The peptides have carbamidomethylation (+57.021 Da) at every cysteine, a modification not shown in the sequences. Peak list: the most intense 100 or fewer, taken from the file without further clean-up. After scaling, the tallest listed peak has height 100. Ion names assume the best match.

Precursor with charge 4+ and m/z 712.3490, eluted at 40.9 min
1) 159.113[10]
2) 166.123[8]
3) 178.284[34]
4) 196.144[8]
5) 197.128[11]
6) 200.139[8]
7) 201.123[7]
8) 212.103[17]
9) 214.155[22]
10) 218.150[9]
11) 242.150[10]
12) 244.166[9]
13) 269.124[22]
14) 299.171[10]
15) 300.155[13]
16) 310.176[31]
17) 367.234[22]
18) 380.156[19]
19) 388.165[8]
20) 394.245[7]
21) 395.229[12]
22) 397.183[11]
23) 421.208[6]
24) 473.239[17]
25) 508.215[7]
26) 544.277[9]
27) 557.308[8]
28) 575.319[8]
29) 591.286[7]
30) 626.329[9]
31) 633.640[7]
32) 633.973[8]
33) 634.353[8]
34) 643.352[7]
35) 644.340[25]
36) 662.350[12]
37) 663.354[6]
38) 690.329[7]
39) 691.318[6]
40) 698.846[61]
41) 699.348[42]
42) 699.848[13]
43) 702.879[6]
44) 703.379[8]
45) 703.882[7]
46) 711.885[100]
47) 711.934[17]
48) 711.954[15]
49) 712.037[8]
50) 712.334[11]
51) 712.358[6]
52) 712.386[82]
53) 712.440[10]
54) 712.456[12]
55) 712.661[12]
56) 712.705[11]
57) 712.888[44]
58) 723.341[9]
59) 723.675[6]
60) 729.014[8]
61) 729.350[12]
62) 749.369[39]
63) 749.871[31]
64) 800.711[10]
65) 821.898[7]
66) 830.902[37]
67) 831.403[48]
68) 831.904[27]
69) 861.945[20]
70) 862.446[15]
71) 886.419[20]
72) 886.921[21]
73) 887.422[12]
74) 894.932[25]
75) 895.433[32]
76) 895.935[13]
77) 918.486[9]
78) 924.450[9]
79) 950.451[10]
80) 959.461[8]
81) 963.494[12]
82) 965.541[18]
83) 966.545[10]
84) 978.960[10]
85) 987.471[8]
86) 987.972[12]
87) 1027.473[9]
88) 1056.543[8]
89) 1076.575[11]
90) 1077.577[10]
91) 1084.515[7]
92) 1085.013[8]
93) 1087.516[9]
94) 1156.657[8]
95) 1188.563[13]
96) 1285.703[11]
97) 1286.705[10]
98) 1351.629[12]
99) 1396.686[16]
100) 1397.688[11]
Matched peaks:
- 310.176: y2 +YK
- 473.239: y3 +Y
- 544.277: y4 +A
- 1056.543: y8
- 1396.686: y11 +PQD
- 698.846: y11^2
- 749.369: y12^2 +T
- 830.902: y13^2 +Y
- 894.932: y14^2 +Q
- 987.471: y16^2 +GQ
- 729.014: y18^3 +PN
- 242.150: b2 +QI
- 299.171: b3 +G
- 575.319: b5 +IY
- 662.350: b6 +S
- 690.329: y11-17^2
- 821.898: y13-18^2
- 886.419: y14-17^2
- 950.451: y15-17^2
- 978.960: y16-17^2
- 1084.515: y18-17^2
- 394.245: b4-18
- 395.229: b4-17
- 557.308: b5-18
- 644.340: b6-18
- 214.155: a2
- 634.353: a6
- 212.103: internal-PN
- 269.124: internal-PNG
- 397.183: internal-PNGQ
- 421.208: internal-GIYS
- 663.354: b6 isotope
- 699.348: y11^2 isotope
- 699.848: y11^2 2nd isotope
- 729.350: y18^3 isotope
- 749.871: y12^2 isotope
- 831.403: y13^2 isotope
- 831.904: y13^2 2nd isotope
- 886.921: y14-17^2 isotope
- 887.422: y14-17^2 2nd isotope
- 895.433: y14^2 isotope
- 895.935: y14^2 2nd isotope
- 987.972: y16^2 isotope
- 1085.013: y18-17^2 isotope
- 1397.688: y11 isotope
Proposed peptide: QIGIYSPNGQQYTPQDREQVAYYK
Chance of being right: 0.99
Lower-ranked matches: none
Chemical formula: C127H188N34O41; Calculated mass: 2845.3671 Da; Precursor mass error: -0.1 ppm; Intensity explained: 50%; Bonds covered: 13 of 23; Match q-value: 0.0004; Protein match: Pyruvate dehydrogenase E1 component (aceE, P0AFG9); Protein positions: 535-558; Measured neutral mass: 2845.367 Da

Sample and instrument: The origin of the sample is Escherichia coli. Anti-FLAG pulldown with TEV elution; sulfo-SDA crosslinking (50-1000 µM) with UV stimulation at 365 nm; LysC/trypsin digestion; Superdex peptide SEC fractionation; nanoLC on 50 cm EASY-Spray C18; Orbitrap Fusion Lumos DDA with HCD; xiSEARCH. The sample: run type: fraction series; strain: K12; material: affinity pull-down eluate from cell lysate; genotype: SPA-tagged yacL; treatment: anti-FLAG pull-down, bait YacL; extract: sulfo-SDA crosslinked tryptic peptides, peptide size exclusion fraction; fraction: SEC fraction 09. Digested with trypsin. The spectra were recorded on Orbitrap Fusion Lumos.